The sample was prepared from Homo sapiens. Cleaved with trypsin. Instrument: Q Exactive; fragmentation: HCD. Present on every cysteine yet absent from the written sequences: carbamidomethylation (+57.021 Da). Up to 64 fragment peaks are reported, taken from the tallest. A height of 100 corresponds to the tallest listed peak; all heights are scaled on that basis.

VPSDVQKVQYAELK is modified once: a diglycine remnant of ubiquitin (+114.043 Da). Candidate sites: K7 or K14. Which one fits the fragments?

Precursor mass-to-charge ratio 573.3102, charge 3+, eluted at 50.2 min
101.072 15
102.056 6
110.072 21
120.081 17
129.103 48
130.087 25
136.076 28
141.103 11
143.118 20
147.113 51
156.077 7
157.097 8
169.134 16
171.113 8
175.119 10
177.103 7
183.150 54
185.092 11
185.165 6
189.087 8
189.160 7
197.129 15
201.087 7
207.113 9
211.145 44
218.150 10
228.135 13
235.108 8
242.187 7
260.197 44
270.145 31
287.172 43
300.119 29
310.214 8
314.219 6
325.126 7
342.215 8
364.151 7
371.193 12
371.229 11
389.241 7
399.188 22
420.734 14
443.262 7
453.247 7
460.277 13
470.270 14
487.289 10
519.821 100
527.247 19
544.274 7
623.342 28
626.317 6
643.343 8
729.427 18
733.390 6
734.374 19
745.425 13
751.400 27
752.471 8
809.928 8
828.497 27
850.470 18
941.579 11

Evidence: y1+ at 147.113, y2+ at 260.197 and y5+ at 623.342. Fits K7. Does not fit K14. Modification site K7, peptide VPSDVQK(gg)VQYAELK.

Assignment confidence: 99%
Labelled peaks: imm Q 101.07, imm E 102.06, y1-H2O+ 129.10, y1-NH3+ 130.09, imm Y 136.08, y1+ 147.11, a2+ 169.13, b2+ 197.13, y2-H2O+ 242.19, y2+ 260.20, PSD internal 300.12, YAE internal 364.15, a4+ 371.19, y3-H2O+ 371.23, y3+ 389.24, b4+ 399.19, y4+ 460.28, VQK(gg) internal 470.27, PSDVQ internal 527.25, y5+ 623.34, b6+ 626.32, y6-H2O+ 733.39, y6-NH3+ 734.37, y6+ 751.40, y13++ 809.93, y7+ 850.47